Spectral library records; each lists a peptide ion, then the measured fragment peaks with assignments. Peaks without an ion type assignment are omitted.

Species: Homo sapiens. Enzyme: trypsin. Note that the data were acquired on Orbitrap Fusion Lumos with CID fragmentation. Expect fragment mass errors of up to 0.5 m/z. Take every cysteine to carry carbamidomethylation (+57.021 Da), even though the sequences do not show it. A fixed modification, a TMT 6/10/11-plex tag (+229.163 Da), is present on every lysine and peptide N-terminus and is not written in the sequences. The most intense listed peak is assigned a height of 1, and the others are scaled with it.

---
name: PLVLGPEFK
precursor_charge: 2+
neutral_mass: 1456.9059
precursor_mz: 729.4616
mz_values: [376.26, 412.34, 440.27, 511.39, 523.31, 539.34, 652.46, 709.43, 749.42, 806.48, 919.52, 935.58, 1018.57]
intensity_values: [0.205, 0.187, 0.468, 0.151, 0.292, 0.975, 0.841, 0.397, 0.407, 1.000, 0.602, 0.117, 0.127]
label: ["y(1)", "a(2)", "b(2)", "a(3)", "y(2)", "b(3)", "b(4) or y(3)", "b(5)", "y(4)", "y(5)", "y(6)", "b(7)", "y(7)"]
Chance of being right: 99%

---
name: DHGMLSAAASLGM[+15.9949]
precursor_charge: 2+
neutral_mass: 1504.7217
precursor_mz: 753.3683
mz_values: [336.16, 423.16, 471.29, 494.26, 506.73, 542.27, 565.24, 576.80, 585.80, 633.33, 642.26, 670.83, 723.40, 744.43, 783.39, 870.42, 941.52, 1012.52, 1083.49, 1152.55, 1170.52, 1265.60, 1283.61]
intensity_values: [0.073, 0.101, 0.078, 0.079, 0.269, 0.334, 0.059, 1.000, 0.253, 0.477, 0.062, 0.566, 0.066, 0.269, 0.108, 0.048, 0.172, 0.291, 0.402, 0.057, 0.123, 0.062, 0.078]
label: ["y(3)", "y(4)", "b(7)^2+", "y(5)", "b(8)^2+", "b(9)^2+", "y(6)", "b(10)-H2O^2+", "b(10)^2+", "b(11)-H2O^2+", "a(4)", "b(12)^2+", "y(8)", "parent-H2O^2+", "b(5)", "b(6)", "b(7)", "b(8)", "b(9)", "b(10)-H2O", "b(10)", "b(11)-H2O", "b(11)"]
Chance of being right: 99%

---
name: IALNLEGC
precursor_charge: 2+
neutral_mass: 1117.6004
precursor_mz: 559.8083
mz_values: [179.11, 236.08, 343.23, 347.12, 365.14, 414.30, 460.17, 478.22, 527.39, 550.89, 592.28, 641.43, 642.54, 705.33, 754.52, 755.47, 776.35, 866.45, 883.59, 940.59]
intensity_values: [0.099, 0.367, 0.028, 0.092, 0.124, 0.033, 0.018, 0.059, 0.107, 0.324, 0.078, 0.090, 0.029, 0.020, 0.317, 0.020, 0.035, 0.021, 1.000, 0.357]
label: ["y(1)", "y(2)", "b(1)", "y(3)-H2O", "y(3)", "b(2)", "y(4)-H2O", "y(4)", "b(3)", "parent-H2O^2+", "y(5)", "b(4)", "b(4) isotope", "y(6)", "b(5)", "b(5) isotope", "y(7)", "b(6)-NH3", "b(6)", "b(7)"]
Chance of being right: 99%